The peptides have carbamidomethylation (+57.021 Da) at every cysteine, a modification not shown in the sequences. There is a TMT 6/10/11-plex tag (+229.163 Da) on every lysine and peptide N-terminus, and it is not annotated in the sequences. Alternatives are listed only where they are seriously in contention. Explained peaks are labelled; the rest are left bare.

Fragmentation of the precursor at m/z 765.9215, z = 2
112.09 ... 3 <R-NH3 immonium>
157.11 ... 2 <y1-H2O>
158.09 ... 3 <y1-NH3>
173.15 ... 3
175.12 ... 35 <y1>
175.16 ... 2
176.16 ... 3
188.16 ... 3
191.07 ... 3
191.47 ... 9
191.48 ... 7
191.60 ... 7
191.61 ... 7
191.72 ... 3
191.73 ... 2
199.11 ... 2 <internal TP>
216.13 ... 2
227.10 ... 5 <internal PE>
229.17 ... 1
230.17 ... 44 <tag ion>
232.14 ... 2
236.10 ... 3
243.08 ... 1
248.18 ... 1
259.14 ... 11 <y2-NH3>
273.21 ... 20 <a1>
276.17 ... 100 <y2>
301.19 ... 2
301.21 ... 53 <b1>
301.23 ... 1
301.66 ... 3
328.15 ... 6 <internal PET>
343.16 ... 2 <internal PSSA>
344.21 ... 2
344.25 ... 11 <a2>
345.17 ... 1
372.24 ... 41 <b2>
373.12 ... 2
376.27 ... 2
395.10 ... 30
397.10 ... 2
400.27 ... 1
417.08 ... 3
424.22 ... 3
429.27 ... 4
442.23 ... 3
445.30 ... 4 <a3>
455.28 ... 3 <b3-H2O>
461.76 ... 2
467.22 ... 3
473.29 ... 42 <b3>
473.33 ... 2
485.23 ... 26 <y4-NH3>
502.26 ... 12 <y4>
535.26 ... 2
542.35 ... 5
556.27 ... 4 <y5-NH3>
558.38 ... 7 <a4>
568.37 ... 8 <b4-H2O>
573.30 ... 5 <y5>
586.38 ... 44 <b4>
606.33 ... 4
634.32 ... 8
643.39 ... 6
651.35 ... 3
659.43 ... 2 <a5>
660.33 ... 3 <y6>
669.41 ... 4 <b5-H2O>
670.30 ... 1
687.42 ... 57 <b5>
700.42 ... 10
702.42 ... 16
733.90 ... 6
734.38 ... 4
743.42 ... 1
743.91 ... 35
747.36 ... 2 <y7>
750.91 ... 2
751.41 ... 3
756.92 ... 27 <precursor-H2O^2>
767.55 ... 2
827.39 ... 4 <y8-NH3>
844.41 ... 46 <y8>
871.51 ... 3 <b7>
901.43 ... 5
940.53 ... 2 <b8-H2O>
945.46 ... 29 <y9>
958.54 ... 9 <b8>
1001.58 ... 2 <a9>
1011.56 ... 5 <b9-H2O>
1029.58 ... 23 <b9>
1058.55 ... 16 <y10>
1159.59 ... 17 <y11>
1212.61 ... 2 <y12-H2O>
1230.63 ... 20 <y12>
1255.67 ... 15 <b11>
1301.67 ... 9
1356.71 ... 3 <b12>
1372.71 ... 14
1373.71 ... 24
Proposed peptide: AATITPSSAPETR [99%]
Modifications: only the fixed ones
Share of listed intensity explained: 73%
Bond coverage: 11 of 12
Protein match: Endonuclease III (nth, A0A6P1ZGH1)
Protein positions: 2-14
Taxon: Oceanidesulfovibrio marinus
Precursor neutral mass: 1529.828 Da

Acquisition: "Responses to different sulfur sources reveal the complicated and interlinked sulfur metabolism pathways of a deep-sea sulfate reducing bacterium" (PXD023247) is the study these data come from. Organism: Oceanidesulfovibrio marinus. Digestion: trypsin. Mass spectrometer: Q Exactive Plus. Fragmentation method: HCD.